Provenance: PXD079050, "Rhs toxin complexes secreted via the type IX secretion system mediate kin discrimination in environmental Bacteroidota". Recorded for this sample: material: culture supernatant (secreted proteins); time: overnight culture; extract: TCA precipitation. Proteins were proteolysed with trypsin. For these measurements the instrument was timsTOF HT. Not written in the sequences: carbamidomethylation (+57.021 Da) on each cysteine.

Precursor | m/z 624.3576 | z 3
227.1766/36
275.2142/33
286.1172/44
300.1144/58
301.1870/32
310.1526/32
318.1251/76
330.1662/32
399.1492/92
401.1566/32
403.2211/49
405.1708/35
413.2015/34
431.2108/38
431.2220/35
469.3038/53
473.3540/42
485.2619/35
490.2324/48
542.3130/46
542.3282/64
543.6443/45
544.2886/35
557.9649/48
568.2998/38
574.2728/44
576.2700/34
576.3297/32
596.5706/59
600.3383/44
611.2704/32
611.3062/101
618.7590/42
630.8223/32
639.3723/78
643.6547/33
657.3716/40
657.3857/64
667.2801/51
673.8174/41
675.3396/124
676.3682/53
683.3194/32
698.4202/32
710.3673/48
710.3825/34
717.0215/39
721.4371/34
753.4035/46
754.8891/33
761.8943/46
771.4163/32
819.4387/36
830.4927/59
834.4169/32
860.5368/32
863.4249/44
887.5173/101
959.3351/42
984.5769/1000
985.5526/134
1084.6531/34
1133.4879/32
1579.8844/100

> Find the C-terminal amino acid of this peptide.
Lysine (K)

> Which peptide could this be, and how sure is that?
TSEIILMVPGEDIVVKK (99%)

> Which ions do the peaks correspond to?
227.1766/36 II internal
275.2142/33 ?
286.1172/44 ?
300.1144/58 b3-H2O
301.1870/32 ?
310.1526/32 ?
318.1251/76 b3
330.1662/32 SEI internal
399.1492/92 PGED internal
401.1566/32 ?
403.2211/49 ?
405.1708/35 ?
413.2015/34 b4-H2O
431.2108/38 b4
431.2220/35 ?
469.3038/53 EIIL internal
473.3540/42 y4
485.2619/35 ?
490.2324/48 ?
542.3130/46 ?
542.3282/64 y10++
543.6443/45 ?
544.2886/35 b5
557.9649/48 ?
568.2998/38 ?
574.2728/44 ?
576.2700/34 ?
576.3297/32 ?
596.5706/59 ?
600.3383/44 ?
611.2704/32 ?
611.3062/101 PGEDIV internal
618.7590/42 ?
630.8223/32 ?
639.3723/78 b6-H2O
643.6547/33 ?
657.3716/40 ?
657.3857/64 b6
667.2801/51 ?
673.8174/41 ?
675.3396/124 ?
676.3682/53 ?
683.3194/32 ?
698.4202/32 ?
710.3673/48 ?
710.3825/34 ?
717.0215/39 ?
721.4371/34 ?
753.4035/46 ?
754.8891/33 ?
761.8943/46 ?
771.4163/32 ?
819.4387/36 ?
830.4927/59 y7
834.4169/32 ?
860.5368/32 ?
863.4249/44 ?
887.5173/101 y8
959.3351/42 ?
984.5769/1000 y9
985.5526/134 ?
1084.6531/34 ?
1133.4879/32 ?
1579.8844/100 ?